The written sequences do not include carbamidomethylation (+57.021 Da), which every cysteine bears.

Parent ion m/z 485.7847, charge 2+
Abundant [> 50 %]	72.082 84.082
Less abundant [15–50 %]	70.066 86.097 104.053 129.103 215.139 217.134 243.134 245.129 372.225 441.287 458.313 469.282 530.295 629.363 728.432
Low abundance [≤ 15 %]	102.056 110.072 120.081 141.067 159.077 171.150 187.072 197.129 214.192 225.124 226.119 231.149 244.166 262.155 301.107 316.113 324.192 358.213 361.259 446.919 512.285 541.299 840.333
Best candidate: EIVVGTPQK
Reliability: secure, 99%
Other possibilities: none close
Precursor error: +5.5 ppm
Share of listed intensity explained: 56%
Protein match: Nuclear pore membrane glycoprotein 210 (Nup210, Q9QY81)
Protein's organism: Mus musculus
Identified fragments: 70.066: imm(P), 72.082: imm(V), 84.082: imm(K-NH3), 86.097: imm(L/I), 102.056: a1, 129.103: y1-H2O, 215.139: a2, 225.124: b2-H2O, 243.134: b2, 324.192: b3-H2O, 372.225: y3, 512.285: y5-H2O, 530.295: y5, 629.363: y6, 728.432: y7

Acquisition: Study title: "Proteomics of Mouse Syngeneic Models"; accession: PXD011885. The sample comes from Mus musculus. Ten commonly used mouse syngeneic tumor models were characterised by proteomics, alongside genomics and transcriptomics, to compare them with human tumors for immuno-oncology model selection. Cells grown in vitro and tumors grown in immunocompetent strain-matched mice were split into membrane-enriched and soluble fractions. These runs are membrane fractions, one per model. Recorded for this sample: strain: A20; tumor type: B cell lymphoma; extract: membrane-enriched fraction. Proteins were subjected to digestion with trypsin. MS instrument: Q Exactive | fragmentation: HCD.